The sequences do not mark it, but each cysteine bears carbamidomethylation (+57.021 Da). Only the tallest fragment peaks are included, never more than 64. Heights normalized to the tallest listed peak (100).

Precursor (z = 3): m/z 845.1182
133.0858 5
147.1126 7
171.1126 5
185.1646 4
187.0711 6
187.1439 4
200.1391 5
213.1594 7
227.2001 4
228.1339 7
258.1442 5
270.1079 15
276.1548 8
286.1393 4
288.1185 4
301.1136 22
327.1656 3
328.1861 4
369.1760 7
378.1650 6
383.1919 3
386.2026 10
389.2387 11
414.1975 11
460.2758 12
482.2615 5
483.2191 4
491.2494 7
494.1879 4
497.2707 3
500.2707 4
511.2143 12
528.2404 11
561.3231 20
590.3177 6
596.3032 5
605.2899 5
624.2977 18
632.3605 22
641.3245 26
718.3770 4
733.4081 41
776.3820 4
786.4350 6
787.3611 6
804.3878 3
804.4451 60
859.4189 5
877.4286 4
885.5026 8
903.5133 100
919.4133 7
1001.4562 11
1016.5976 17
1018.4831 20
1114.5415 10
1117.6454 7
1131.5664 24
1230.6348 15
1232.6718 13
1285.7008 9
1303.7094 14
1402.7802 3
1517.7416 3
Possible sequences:
* ADNLNIYDVLVADTIVATATALEK (firm, 99%)
Modified residues: none; Share of listed intensity explained: 89%; Bond coverage: 22 of 23; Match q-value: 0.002; From protein: Large ribosomal subunit protein uL4 (rplD, P73319); Position in protein: 180-203; Organism: Synechocystis sp.; Observed mass: 2532.333 Da; Stretches of unproven order: A1-D2
Explained peaks:
133.0858 5 none
147.1126 7 y(1)
171.1126 5 int(VA)
185.1646 4 int(VL-28)
187.0711 6 b(2)
187.1439 4 none
200.1391 5 int(NL-28)
213.1594 7 int(VL)
227.2001 4 none
228.1339 7 int(NL)
258.1442 5 y(2)-18
270.1079 15 int(ADT-18)
276.1548 8 y(2)
286.1393 4 int(VAD)
288.1185 4 int(ADT)
301.1136 22 b(3)
327.1656 3 none
328.1861 4 int(DVL)
369.1760 7 none
378.1650 6 int(YDV)
383.1919 3 none
386.2026 10 a(4)
389.2387 11 y(3)
414.1975 11 b(4)
460.2758 12 y(4)
482.2615 5 none
483.2191 4 none
491.2494 7 int(IYDV)
494.1879 4 none
497.2707 3 none
500.2707 4 none
511.2143 12 b(5)-17
528.2404 11 b(5)
561.3231 20 y(5)
590.3177 6 none
596.3032 5 none
605.2899 5 none
624.2977 18 b(6)-17
632.3605 22 y(6)
641.3245 26 b(6)
718.3770 4 none
733.4081 41 y(7)
776.3820 4 none
786.4350 6 y(8)-18
787.3611 6 b(7)-17
804.3878 3 b(7)
804.4451 60 y(8)
859.4189 5 none
877.4286 4 none
885.5026 8 y(9)-18
903.5133 100 y(9)
919.4133 7 b(8)
1001.4562 11 b(9)-17
1016.5976 17 y(10)
1018.4831 20 b(9)
1114.5415 10 b(10)-17
1117.6454 7 y(11)
1131.5664 24 b(10)
1230.6348 15 b(11)
1232.6718 13 y(12)
1285.7008 9 y(13)-18
1303.7094 14 y(13)
1402.7802 3 y(14)
1517.7416 3 b(14)

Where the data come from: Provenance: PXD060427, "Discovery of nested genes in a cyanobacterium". The sample is from Synechocystis sp. PCC 6803. The study combined ribosome profiling and deep proteomics to identify nested genes in the cyanobacterium Synechocystis sp. PCC 6803. FLAG-tagged proteins, including nested-gene products and their host-gene products, with sfGFP-FLAG as control, were expressed from a rhamnose-inducible plasmid and subjected to anti-FLAG co-immunoprecipitation in triplicate. The enzyme used for digestion was trypsin. These spectra were measured on Q Exactive HF. Processing: isotope clusters collapsed and converted to charge 1; other peaks left as measured.